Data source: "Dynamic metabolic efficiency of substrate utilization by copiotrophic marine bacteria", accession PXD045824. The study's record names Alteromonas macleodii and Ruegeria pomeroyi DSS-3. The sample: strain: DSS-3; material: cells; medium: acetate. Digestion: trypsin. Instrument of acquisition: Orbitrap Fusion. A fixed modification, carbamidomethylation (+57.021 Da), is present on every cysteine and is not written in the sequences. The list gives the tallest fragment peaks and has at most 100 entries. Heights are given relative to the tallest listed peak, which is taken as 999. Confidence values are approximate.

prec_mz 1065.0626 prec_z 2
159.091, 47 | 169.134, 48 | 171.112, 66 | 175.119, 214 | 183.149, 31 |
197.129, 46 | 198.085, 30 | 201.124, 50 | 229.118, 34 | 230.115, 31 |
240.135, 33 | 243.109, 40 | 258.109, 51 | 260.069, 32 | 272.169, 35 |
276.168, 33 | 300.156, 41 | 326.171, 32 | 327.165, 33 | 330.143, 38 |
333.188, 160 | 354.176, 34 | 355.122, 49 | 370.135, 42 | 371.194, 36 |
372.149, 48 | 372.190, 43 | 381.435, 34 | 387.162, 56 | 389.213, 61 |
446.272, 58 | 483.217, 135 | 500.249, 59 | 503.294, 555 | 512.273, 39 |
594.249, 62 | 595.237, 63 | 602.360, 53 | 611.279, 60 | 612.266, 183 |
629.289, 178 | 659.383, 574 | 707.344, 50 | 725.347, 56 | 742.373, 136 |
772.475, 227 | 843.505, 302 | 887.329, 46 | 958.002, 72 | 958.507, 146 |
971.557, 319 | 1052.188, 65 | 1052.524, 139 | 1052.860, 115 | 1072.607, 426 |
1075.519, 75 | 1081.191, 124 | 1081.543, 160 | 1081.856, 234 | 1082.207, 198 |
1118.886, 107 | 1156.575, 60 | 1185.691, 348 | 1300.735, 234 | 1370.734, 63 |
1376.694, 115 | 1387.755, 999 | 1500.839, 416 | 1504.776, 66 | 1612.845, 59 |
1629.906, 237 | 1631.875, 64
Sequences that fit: {"LGSNQEISDLTQALGVGLGTR": "confident, 99%"}
Molecular formula: C89H153N27O33
Calculated monoisotopic mass: 2128.1124 Da
Explained intensity: 72%
Backbone bonds with an ion: 18 of 20
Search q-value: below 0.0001
Precursor neutral mass: 2128.111 Da
Matched peaks:
y14	1387.755
y7	659.383
y5	503.294
y11	1072.607
y15	1500.839
y12	1185.691
y10	971.557
y9	843.505
y16	1629.906
y13	1300.735
y8	772.475
y1	175.119
b6-17	612.266
b6	629.289
y3	333.188
b7	742.373
b5-17	483.217
b2	171.112
y14-17	1370.734
b6-18	611.279
b5	500.249
y16-17	1612.845
y4	446.272
b7-17	725.347
int(GSNQ)	387.162
y6	602.360
int(QE)	258.109
int(IS)	201.124
int(NQE)	372.149
b4	372.190
int(NQ)	243.109
int(SNQ)	330.143
int(QEI)	371.194
b4-18	354.176
int(DL)	229.118
y2	276.168
b3-18	240.135
int(TQ)	230.115